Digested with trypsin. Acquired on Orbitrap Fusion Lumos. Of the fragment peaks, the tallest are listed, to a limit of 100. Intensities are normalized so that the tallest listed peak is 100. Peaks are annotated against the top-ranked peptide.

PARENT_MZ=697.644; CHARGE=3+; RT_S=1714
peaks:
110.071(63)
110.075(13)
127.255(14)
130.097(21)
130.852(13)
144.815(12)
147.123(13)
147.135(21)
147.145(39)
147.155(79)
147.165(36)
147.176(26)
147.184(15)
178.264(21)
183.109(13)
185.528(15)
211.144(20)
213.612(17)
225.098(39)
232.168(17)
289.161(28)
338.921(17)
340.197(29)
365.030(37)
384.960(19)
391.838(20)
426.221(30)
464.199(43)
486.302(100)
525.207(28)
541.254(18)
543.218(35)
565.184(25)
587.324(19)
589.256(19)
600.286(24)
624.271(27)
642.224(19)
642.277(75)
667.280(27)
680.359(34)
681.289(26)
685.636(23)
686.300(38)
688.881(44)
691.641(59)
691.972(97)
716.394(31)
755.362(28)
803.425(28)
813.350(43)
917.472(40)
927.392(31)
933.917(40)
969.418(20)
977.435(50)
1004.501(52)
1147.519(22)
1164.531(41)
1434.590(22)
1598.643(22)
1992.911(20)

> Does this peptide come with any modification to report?
Yes, it has carbamidomethylation on C11.

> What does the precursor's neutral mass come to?
By the relation M = (m/z − 1.00728) × 3, M is 2089.910 Da.

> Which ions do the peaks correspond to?
- y4, 486.302
- y6 +TE, 716.394
- y7 +S, 803.425
- y8 +N, 917.472
- y9 +S, 1004.501
- y10 +C(cam), 1164.531
- y18++, 933.917
- y19++ +S, 977.435
- b2 +HS, 225.098
- b6, 543.218
- b9 +VGN, 813.350
- b10 +N, 927.392
- b10++, 464.199
- b6-H2O, 525.207
- b7-H2O, 624.271
- b8-H2O, 681.289
- precursor-H2O+++, 691.641
- precursor-NH3+++, 691.972
- int. PNK, 340.197
- imm(H), 110.071

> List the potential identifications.
HSSSGSVGNNC(cam)SNSTEPNKK (0.99)